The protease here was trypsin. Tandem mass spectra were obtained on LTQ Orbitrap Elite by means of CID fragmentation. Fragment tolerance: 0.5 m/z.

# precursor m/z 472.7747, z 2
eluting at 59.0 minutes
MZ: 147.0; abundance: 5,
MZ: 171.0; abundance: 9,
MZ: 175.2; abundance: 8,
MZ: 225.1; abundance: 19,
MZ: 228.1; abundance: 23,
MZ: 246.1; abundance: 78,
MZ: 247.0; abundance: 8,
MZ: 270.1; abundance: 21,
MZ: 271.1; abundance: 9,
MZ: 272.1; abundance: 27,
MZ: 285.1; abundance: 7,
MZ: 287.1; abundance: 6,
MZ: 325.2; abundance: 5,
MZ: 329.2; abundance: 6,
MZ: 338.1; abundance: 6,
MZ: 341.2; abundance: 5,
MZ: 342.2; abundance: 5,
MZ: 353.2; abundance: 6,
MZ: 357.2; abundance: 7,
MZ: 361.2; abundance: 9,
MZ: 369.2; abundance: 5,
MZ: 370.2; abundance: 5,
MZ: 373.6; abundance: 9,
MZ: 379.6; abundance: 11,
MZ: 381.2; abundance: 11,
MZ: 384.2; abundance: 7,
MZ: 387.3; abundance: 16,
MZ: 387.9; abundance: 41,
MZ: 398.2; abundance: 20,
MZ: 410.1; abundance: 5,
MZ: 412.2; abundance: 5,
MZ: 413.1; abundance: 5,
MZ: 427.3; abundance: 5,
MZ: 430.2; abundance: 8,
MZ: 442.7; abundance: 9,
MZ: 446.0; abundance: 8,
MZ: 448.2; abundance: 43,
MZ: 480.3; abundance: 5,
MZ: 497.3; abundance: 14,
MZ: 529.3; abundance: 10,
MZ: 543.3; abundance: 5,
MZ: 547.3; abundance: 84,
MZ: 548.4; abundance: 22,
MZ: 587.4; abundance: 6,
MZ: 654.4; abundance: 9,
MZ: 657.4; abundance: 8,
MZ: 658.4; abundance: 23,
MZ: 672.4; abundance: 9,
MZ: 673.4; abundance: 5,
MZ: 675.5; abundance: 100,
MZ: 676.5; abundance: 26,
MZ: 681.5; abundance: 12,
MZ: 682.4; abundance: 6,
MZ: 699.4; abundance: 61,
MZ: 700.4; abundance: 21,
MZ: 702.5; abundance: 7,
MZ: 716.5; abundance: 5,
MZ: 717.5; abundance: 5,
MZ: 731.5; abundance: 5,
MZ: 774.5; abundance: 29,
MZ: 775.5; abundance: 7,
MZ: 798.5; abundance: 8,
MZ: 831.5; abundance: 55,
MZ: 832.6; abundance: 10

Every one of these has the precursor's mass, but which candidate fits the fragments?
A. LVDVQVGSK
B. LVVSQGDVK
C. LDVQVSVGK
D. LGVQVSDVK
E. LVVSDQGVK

D
How many b and y ions does each candidate match? 5 for A, 6 for B, 4 for C, 17 for D and 5 for E.

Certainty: 99%
Explained peaks: y1 147.0 | b2 171.0 | y2 246.1 | b3 270.1 | y3 361.2 | b4-NH3 381.2 | y7++ 387.9 | b4 398.2 | y4-H2O 430.2 | y4 448.2 | b5-NH3 480.3 | b5 497.3 | y5-H2O 529.3 | y5 547.3 | y5 iso1 548.4 | y6-H2O 657.4 | y6-NH3 658.4 | y6 675.5 | y6 iso1 676.5 | b7-H2O 681.5 | b7 699.4 | b7 iso1 700.4 | y7 774.5 | y7 iso1 775.5 | b8 798.5 | y8 831.5 | y8 iso1 832.6